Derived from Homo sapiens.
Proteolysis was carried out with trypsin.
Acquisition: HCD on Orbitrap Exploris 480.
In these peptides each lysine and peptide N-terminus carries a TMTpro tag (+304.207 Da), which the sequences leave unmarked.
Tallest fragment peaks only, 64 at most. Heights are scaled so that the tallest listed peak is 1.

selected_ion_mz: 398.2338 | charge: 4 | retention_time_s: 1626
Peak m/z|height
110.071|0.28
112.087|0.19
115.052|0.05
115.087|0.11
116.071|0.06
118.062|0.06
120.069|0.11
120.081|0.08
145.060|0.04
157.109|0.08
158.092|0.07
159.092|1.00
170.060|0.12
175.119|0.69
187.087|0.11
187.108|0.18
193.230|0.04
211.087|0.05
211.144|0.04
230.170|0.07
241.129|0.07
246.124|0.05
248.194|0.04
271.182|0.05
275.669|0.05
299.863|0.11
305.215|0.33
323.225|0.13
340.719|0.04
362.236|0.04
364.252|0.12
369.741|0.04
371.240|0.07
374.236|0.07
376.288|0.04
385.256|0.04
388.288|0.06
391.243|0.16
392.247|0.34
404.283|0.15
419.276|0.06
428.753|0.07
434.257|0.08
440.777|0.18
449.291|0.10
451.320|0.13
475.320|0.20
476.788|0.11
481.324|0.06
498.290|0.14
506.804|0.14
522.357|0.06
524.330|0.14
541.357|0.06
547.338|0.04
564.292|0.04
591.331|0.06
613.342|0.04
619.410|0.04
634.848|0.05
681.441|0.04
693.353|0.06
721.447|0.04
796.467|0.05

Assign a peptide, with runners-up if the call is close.
SWDVTRPLRR
How sure: very strong, 98%

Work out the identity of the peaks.
ion	m/z
y1	175.119
y4	541.357
y4 2+	271.182
y7 2+	449.291
y7 3+	299.863
y8 2+	506.804
b1	392.247
b3	693.353
y1-H2O	157.109
y1-NH3	158.092
y4-NH3	524.330
y5-NH3 2+	340.719
y6-NH3 2+	391.243
y7-NH3 2+	440.777
y8-NH3 2+	498.290
y9-NH3 2+	591.331
a1	364.252
PL internal	211.144
immonium R-NH3	112.087
immonium W	159.092
intact tag	305.215

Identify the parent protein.
Growth/differentiation factor 15 (GDF15, Q99988), residues 134 to 143.